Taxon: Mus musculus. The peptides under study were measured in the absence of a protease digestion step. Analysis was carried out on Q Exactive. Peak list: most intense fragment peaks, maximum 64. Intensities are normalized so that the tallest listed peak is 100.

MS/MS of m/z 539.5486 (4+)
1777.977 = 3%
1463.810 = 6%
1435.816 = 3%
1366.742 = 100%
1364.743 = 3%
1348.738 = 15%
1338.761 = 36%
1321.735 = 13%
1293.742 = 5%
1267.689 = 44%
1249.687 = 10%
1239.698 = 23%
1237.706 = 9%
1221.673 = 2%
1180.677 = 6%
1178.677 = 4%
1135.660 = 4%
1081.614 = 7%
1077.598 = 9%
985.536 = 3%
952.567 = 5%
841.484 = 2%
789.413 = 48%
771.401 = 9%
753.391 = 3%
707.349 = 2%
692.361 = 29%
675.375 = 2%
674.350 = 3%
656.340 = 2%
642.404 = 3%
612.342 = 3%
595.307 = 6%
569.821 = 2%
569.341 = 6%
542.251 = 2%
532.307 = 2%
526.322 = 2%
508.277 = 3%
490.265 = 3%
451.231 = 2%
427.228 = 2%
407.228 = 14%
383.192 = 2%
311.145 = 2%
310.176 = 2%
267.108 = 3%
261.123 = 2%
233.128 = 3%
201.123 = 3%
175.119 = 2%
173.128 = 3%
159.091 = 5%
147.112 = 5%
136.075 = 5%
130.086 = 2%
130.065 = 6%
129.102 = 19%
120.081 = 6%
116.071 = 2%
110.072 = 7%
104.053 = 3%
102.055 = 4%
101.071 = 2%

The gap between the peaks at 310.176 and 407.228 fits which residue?
The gap comes to 97.052. The residue that fits is proline (P), residue mass 97.053.

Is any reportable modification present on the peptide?
No, none.

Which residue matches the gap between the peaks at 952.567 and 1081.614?
Subtraction gives 129.047, which matches the residue mass of glutamate (E) (129.043).

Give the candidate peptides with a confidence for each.
STTRKKIHEWVPPSTPYK
Confidence: 99%

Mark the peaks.
y1	147.11
y2	310.18
y3	407.23
y4	508.28
y5	595.31
y6	692.36
y7	789.41
b8	952.57
b9	1081.61
b10	1267.69
b12	1463.81
y1-H2O	129.10
y1-NH3	130.09
y4-H2O	490.27
y6-H2O	674.35
y7-H2O	771.40
b9-H2O++	532.31
b10-H2O	1249.69
b11-H2O	1348.74
b11-NH3++	675.38
a10	1239.70
a12	1435.82
PY-CO internal	233.13
PY internal	261.12
HE internal	267.11
PPST internal	383.19
immonium E	102.06
immonium H	110.07
immonium Y	136.08
immonium W	159.09

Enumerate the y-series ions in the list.
y1, y2, y3, y4, y5, y6 and y7.

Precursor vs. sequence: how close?
Against the calculated m/z of 539.5469, the error is +3.1 ppm.

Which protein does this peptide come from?
NADH dehydrogenase [ubiquinone] 1 alpha subcomplex subunit 12 (Ndufa12, Q7TMF3), residues 128 to 145.